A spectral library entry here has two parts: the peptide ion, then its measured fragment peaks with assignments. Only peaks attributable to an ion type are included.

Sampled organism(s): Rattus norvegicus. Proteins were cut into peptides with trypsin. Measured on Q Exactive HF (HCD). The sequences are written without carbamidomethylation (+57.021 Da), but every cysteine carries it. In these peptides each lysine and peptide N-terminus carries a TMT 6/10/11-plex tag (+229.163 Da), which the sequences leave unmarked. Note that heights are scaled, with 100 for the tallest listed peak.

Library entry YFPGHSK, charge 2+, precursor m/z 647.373
    MZ=110.072 ab=66 annotation=imm(H)
    MZ=136.076 ab=9 annotation=imm(Y)
    MZ=230.171 ab=100 annotation=intact tag
    MZ=365.237 ab=10 annotation=a1
    MZ=376.276 ab=36 annotation=y1
    MZ=393.235 ab=35 annotation=b1
    MZ=463.310 ab=24 annotation=y2
    MZ=512.306 ab=14 annotation=a2
    MZ=540.304 ab=41 annotation=b2
    MZ=600.366 ab=9 annotation=y3
    MZ=638.362 ab=16 annotation=p-H2O^2+
    MZ=754.443 ab=64 annotation=y5
    MZ=901.513 ab=20 annotation=y6
Posterior probability: 0.99

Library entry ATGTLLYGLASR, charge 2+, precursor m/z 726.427
    MZ=136.076 ab=48 annotation=imm(Y)
    MZ=175.119 ab=60 annotation=y1
    MZ=230.171 ab=100 annotation=intact tag
    MZ=245.125 ab=11 annotation=y2-NH3
    MZ=273.213 ab=20 annotation=a1
    MZ=301.208 ab=30 annotation=b1
    MZ=316.163 ab=14 annotation=y3-NH3
    MZ=402.257 ab=13 annotation=b2
    MZ=560.327 ab=12 annotation=b4
    MZ=673.410 ab=24 annotation=b5
    MZ=717.419 ab=35 annotation=p-H2O^2+
    MZ=761.438 ab=21 annotation=y7-H2O
    MZ=786.497 ab=26 annotation=b6
    MZ=1006.574 ab=21 annotation=b8
    MZ=1050.597 ab=12 annotation=y10
    MZ=1119.667 ab=11 annotation=b9
    MZ=1151.648 ab=30 annotation=y11
Posterior probability: 0.99